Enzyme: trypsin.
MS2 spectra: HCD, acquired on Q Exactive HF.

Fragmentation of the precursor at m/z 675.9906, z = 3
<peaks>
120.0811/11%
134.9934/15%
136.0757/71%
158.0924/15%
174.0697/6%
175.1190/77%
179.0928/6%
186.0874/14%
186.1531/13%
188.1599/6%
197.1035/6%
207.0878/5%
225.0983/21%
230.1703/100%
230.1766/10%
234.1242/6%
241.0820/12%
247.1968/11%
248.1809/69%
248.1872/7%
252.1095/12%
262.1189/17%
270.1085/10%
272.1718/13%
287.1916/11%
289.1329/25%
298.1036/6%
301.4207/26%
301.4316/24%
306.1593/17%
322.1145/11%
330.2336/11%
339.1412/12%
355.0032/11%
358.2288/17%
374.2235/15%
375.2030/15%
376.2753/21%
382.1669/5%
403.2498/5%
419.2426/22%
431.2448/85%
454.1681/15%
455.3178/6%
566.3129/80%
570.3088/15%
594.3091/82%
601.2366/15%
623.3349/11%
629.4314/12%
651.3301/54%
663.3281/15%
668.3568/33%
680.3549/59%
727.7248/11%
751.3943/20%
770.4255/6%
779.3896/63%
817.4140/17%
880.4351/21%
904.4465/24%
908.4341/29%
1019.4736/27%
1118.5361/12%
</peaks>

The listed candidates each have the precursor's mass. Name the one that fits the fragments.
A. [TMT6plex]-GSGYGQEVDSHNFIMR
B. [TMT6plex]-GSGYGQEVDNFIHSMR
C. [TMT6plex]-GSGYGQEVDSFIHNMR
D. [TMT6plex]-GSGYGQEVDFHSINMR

Best fit: A

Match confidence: very likely, 90%
Labelled peaks:
- 175.12: y1
- 306.16: y2
- 419.24: y3
- 566.31: y4
- 680.35: y5
- 817.41: y6
- 904.45: y7
- 1019.47: y8
- 1118.54: y9
- 287.19: b1
- 374.22: b2
- 431.24: b3
- 594.31: b4
- 651.33: b5
- 779.39: b6
- 908.43: b7
- 158.09: y1-NH3
- 289.13: y2-NH3
- 663.33: y5-NH3
- 403.25: a3
- 623.33: a5
- 751.39: a6
- 880.44: a7
- 186.09: int(GQ)
- 197.10: int(SH-CO)
- 207.09: int(SH-H2O)
- 225.10: int(SH)
- 234.12: int(NF-CO)
- 252.11: int(HN)
- 262.12: int(NF)
- 339.14: int(SHN)
- 375.20: int(NFI)
- 454.17: int(DSHN)
- 120.08: immonium F
- 136.08: immonium Y
- 230.17: intact tag